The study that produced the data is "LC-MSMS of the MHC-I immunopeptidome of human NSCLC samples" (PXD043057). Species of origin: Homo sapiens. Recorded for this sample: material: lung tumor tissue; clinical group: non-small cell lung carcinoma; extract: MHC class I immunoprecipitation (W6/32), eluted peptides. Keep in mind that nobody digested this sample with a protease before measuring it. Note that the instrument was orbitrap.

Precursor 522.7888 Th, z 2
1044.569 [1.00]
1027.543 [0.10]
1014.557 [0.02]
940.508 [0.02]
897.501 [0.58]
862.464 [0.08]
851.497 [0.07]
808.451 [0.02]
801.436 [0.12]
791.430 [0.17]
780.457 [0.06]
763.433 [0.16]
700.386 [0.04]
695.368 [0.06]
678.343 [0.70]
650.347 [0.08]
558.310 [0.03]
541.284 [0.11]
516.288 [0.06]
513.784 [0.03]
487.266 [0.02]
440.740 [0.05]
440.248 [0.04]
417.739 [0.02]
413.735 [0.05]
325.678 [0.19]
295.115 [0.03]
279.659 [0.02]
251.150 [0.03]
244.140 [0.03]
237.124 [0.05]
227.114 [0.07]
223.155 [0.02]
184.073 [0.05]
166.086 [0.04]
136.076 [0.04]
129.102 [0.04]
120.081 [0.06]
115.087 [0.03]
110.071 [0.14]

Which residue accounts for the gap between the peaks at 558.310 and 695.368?
The gap comes to 137.058. The residue that fits is histidine (H), residue mass 137.059.

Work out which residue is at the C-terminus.
F, phenylalanine.

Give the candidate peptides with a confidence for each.
1. SRTGRHLAF (confident, 99%)

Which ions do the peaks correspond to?
precursor = 1044.569, b6-NH3 = 678.343, b7-NH3 = 791.430, Imm-H = 110.071, y7 = 801.436, b5-NH3 = 541.284, b8-NH3 = 862.464, b2-NH3 = 227.114, Imm-F = 120.081, b6 = 695.368, a7 = 780.457, y2 = 237.124, y1 = 166.086, b8^2+ = 440.248, y6 = 700.386, precursor-H2O^2+ = 513.784, int(HL) = 251.150, b5 = 558.310, b2 = 244.140, b5^2+ = 279.659, int(HL-CO) = 223.155, b7 = 808.451, y4 = 487.266, y8-NH3 = 940.508

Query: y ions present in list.
y1, y2, y4, y6 and y7.

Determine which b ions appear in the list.
b2, b5, b6, b7 and b8.

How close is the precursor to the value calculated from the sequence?
Calculated m/z 522.7885 implies an error of +0.6 ppm.